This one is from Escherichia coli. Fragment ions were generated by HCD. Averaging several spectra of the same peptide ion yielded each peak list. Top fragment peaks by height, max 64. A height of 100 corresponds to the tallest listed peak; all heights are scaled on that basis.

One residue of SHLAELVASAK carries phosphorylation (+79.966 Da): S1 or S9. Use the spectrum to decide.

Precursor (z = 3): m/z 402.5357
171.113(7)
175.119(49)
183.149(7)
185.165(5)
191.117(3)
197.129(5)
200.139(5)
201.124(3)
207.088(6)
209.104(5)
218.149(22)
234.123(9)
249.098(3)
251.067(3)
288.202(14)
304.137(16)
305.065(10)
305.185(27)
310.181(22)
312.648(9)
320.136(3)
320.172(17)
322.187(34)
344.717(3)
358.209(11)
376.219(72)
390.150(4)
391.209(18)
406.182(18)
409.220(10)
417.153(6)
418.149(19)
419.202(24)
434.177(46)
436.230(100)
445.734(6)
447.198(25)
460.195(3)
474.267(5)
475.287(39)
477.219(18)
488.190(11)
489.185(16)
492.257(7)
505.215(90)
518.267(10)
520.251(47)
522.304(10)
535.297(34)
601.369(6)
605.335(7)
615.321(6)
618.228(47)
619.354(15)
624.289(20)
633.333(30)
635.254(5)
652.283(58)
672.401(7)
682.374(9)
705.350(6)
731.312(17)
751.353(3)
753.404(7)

S1 bears the modification, and the peptide is S(+79.97)HLAELVASAK. With the modification on S1 there is a fit to y4 at 376.219, y5 at 475.287 and b5 at 618.228; with it on S9 there is not.

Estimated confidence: 99%
Annotated peaks: 200.14 (y2-H2O), 201.12 (y2-NH3), 207.09 (b2-H3PO4), 218.15 (y2), 305.07 (b2), 305.19 (y3), 320.17 (b3-H3PO4), 322.19 (internal HLA), 358.21 (y4-H2O), 376.22 (y4), 390.15 (a3), 391.21 (b4-H3PO4), 418.15 (b3), 475.29 (y5), 489.19 (b4), 520.25 (b5-H3PO4), 618.23 (b5), 633.33 (b6-H3PO4), 731.31 (b6)